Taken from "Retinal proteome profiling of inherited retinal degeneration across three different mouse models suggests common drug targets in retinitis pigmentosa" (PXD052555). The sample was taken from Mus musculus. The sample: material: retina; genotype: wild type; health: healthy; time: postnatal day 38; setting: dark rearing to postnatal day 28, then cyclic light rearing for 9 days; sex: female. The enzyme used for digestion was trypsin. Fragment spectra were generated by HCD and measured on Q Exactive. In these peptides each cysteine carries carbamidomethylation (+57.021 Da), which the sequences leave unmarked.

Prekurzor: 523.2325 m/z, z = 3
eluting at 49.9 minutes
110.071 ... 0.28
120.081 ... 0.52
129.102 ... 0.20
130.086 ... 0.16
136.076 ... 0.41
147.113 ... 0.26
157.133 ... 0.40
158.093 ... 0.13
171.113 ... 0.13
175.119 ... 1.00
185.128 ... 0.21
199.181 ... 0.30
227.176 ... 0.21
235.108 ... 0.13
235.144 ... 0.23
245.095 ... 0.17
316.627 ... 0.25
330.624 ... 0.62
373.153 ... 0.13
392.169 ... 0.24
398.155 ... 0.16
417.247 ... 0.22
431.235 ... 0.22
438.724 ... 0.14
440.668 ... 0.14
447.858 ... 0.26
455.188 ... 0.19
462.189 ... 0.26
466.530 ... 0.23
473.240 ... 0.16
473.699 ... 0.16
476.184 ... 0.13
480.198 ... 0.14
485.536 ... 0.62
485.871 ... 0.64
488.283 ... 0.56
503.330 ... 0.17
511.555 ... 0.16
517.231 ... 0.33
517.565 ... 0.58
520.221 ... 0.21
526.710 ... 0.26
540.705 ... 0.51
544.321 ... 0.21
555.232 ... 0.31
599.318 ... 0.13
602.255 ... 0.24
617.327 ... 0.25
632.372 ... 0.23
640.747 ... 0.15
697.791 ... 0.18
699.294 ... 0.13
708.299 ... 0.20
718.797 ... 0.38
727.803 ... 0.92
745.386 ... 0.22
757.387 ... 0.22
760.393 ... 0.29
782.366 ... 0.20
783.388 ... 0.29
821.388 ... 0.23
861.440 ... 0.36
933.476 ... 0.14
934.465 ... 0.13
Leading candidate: IGGHGAEYGAEALER and a calcium ion in place of two protons (+37.947 Da), position not fixed by the fragments (prob. 0.90)
Peak assignments:
- y1, 175.119
- y14^2+, 727.803
- y14^3+ M+1, 485.871
- y14^3+, 485.536
- b7^2+, 330.624
- p-18^3+ M+1, 517.565
- y4, 488.283
- b11^2+, 540.705
- imm Y, 136.076
- int. AL-28, 157.133
- y14-18^2+, 718.797
- p-18^3+, 517.231
- imm H, 110.071
- y5, 617.327
- y11^2+, 602.255
- y13^3+, 466.530
- y3, 417.247
- y7, 745.386
- int. AL, 185.128
- b9^2+, 440.668
- y1-17, 158.093
- y13^2+, 699.294
- y5-18, 599.318
- b10^2+, 476.184
- b2, 171.113